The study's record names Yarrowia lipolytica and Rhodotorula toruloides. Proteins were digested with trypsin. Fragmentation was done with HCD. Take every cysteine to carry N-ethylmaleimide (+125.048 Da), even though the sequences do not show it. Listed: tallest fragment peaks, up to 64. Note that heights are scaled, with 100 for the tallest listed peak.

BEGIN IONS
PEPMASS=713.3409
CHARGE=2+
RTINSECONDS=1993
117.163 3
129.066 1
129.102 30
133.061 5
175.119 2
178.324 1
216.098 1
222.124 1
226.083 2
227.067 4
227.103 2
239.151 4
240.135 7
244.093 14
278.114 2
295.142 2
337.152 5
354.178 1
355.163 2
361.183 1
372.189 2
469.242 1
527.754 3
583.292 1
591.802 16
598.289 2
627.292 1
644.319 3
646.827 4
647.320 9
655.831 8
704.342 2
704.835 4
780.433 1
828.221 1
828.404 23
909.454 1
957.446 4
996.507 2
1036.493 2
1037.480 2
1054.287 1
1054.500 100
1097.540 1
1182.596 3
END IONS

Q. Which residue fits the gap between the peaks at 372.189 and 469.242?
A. The match is proline (P): gap 97.053, residue mass 97.053.

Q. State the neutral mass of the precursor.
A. 1424.667 Da, obtained as 2 × (m/z − 1.00728).

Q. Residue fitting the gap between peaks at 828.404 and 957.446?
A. It works out to 129.042, which fits glutamate (E) (residue mass 129.043).

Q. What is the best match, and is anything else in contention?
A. DQKPEPSPWGER - very strong, 99%

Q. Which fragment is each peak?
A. 175.119 y1 | 216.098 a2 | 226.083 b2-H2O | 227.067 b2-NH3 | 227.103 PE internal | 244.093 b2 | 354.178 b3-H2O | 355.163 b3-NH3 | 361.183 y3 | 372.189 b3 | 469.242 b4 | 527.754 y9++ | 583.292 y10-NH3++ | 591.802 y10++ | 598.289 b5 | 627.292 y5-NH3 | 644.319 y5 | 646.827 y11-H2O++ | 647.320 y11-NH3++ | 655.831 y11++ | 704.342 parent-H2O++ | 704.835 parent-NH3++ | 828.404 y7 | 957.446 y8 | 1036.493 y9-H2O | 1037.480 y9-NH3 | 1054.500 y9 | 1182.596 y10

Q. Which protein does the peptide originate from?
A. Arp2/3 complex 41 kDa subunit (FGENESH: predicted gene_9.116, A0A0K3CGT4, Rhodotorula toruloides), residues 184 to 195 (not unique: other genes encoding it, 3).